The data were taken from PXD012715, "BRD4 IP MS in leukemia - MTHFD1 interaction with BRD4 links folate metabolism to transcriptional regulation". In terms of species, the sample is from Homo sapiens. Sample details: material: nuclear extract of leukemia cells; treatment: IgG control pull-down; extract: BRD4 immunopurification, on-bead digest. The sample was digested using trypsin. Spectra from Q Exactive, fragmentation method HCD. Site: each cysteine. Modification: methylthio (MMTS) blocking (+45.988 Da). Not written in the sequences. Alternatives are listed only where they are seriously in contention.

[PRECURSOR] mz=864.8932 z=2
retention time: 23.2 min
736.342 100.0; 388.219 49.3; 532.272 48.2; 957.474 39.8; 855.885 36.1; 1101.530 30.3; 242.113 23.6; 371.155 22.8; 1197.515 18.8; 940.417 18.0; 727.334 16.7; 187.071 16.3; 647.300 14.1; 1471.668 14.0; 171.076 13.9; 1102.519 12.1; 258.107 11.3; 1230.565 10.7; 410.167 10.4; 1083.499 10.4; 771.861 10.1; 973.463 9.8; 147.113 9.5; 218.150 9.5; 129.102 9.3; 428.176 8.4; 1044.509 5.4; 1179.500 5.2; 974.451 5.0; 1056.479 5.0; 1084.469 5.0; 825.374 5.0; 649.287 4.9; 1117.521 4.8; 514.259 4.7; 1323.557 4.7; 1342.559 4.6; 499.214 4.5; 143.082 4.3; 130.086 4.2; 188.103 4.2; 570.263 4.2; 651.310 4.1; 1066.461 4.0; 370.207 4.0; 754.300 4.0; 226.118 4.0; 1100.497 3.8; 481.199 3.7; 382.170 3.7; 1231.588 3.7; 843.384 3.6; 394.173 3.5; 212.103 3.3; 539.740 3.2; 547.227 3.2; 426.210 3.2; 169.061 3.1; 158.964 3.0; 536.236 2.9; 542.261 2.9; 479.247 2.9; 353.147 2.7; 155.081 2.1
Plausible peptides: {"EGAP(ox)GAEGSPGRDGSP(ox)GAK": "more likely than not"}
Precursor neutral mass: 1727.772 Da
What each peak is: y1-H2O at 129.102 | y1-NH3 at 130.086 | int(P(ox)G-CO) at 143.082 | y1 at 147.113 | int(PG) at 155.081 | b2-H2O at 169.061 | int(P(ox)G) at 171.076 | b2 at 187.071 | y2 at 218.150 | int(GAP(ox)) at 242.113 | b3 at 258.107 | b4-H2O at 353.147 | y4-H2O at 370.207 | b4 at 371.155 | y4 at 388.219 | b5-H2O at 410.167 | int(PGRD) at 426.210 | b5 at 428.176 | b6-H2O at 481.199 | b6 at 499.214 | y6-H2O at 514.259 | y6 at 532.272 | y12-H2O++ at 542.261 | int(PGRDGS) at 570.263 | y7 at 647.300 | y14++ at 651.310 | y16-H2O++ at 727.334 | y16++ at 736.342 | b9-H2O at 754.300 | y17++ at 771.861 | parent-H2O++ at 855.885 | y10 at 957.474 | y11 at 1044.509 | y12 at 1101.530 | b13-H2O at 1179.500 | b13 at 1197.515 | y13 at 1230.565 | b15-H2O at 1323.557 | y16 at 1471.668